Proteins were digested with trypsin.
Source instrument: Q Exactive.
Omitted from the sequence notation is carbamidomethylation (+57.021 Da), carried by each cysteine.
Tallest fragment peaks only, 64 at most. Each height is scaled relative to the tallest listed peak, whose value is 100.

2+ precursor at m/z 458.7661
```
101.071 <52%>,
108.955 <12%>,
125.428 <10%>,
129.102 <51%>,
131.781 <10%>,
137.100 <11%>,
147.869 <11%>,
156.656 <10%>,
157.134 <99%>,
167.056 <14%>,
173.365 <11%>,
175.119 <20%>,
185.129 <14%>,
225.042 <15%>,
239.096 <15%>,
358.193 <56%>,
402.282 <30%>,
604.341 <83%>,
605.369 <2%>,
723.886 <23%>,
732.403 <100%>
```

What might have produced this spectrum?
ALQSDKVR
Assignment confidence: 98%

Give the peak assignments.
175.119: y1
402.282: y3
604.341: y5
732.403: y6
185.129: b2
358.193: y6-17^2
157.134: a2
101.071: Imm-Q

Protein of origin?
Lipoprotein (HMPREF9195_02372, A0AA87NN64, Treponema medium), residues 244 to 251.

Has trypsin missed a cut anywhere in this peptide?
1 found, after K6.

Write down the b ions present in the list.
b2.